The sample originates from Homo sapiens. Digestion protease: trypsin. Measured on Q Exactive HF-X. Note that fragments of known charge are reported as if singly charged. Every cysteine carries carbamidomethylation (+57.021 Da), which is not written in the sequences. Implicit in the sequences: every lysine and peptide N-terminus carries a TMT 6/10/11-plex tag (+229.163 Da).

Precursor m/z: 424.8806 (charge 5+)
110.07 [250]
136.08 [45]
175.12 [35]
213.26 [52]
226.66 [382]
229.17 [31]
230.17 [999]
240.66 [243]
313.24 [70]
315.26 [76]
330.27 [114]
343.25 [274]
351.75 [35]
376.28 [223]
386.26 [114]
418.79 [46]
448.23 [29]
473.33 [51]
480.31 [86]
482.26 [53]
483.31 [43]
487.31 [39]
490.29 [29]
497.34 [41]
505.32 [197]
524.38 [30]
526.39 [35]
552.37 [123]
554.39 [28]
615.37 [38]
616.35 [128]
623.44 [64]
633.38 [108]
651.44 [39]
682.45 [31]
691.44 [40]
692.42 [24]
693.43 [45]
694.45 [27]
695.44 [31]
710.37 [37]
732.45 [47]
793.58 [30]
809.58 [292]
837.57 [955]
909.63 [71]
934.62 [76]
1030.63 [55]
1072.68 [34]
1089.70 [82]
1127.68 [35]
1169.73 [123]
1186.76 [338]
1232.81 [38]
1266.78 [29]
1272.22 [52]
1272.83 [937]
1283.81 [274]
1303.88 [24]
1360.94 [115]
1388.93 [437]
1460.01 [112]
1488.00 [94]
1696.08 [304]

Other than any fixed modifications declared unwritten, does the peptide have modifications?
None.

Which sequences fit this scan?
LHKPPKVQEK (very strong, 99%)

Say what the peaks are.
imm H = 110.07, intact tag = 230.17, b2++ = 240.66, a1 = 315.26, b1 = 343.25, y1 = 376.28, b2 = 480.31, y2-H2O = 487.31, y2 = 505.32, internal KPP = 552.37, internal PKV = 554.39, y3-H2O = 615.37, y3-NH3 = 616.35, y3 = 633.38, internal PPKV = 651.44, internal PKVQ = 682.45, y4 = 732.45, a3 = 809.58, b3 = 837.57, internal KPPK = 909.63, b4 = 934.62, y5-NH3 = 1072.68, y5 = 1089.70, y6-NH3 = 1169.73, y6 = 1186.76, y7-NH3 = 1266.78, y7 = 1283.81, a6 = 1360.94, b6 = 1388.93, a7 = 1460.01, b7 = 1488.00

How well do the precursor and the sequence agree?
The m/z calculates to 424.8803, so the error is +0.6 ppm.

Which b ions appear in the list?
b1, b2, b3, b4, b6 and b7.

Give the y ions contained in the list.
y1, y2, y3, y4, y5, y6 and y7.